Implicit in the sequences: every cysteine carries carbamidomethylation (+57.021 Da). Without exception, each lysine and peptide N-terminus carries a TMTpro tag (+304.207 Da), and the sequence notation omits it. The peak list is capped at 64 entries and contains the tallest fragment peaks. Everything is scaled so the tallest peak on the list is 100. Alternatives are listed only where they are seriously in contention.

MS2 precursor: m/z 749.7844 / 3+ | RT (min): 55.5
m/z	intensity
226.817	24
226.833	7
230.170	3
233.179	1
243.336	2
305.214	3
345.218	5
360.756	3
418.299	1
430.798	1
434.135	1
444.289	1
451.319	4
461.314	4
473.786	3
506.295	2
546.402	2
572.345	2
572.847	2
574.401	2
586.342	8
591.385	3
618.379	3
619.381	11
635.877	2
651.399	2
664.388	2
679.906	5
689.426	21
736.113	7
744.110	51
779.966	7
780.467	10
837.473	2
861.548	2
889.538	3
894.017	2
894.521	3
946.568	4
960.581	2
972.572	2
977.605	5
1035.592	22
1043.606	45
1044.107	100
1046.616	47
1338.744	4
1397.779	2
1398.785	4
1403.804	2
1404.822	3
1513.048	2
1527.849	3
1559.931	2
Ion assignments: y3++ 360.756 | y6+ 977.605 | y9++ 651.399 | y10++ 679.906 | y12++ 779.966 | y13++ 837.473 | y14++ 894.017 | b1+ 461.314 | b2+ 574.401 | b3+ 689.426 | b3++ 345.218 | b5+ 889.538 | b6+ 946.568 | b6++ 473.786 | b7+ 1043.606 | b8++ 586.342 | b9++ 635.877 | b10++ 664.388 | b11+ 1398.785 | b12+ 1527.849 | y6-NH3+ 960.581 | a2+ 546.402 | a5+ 861.548 | precursor-NH3+++ 744.110 | whole tag 305.214 | y12++ isotope 780.467 | y14++ isotope 894.521
Interpretation: RIDTVGPQVGAELKR (secure, 99%)
Modified residues: only the fixed ones
Monoisotopic mass: 2246.3356 Da
Bonds covered: 11 of 14
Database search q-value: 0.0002
Neutral mass: 2246.331 Da
Order not shown by the fragments: T4-V5, L13-R15

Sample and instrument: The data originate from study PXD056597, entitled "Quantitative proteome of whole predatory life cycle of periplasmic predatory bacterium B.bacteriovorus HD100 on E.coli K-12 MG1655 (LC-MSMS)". Organism: Bdellovibrio bacteriovorus HD100. Sample details: strain: HD100 and K-12 MG1655; material: cell pellet; genotype: wild type; medium: Ca/HEPES buffer. Protease: trypsin. Measurements were performed with Orbitrap Fusion Lumos as the instrument.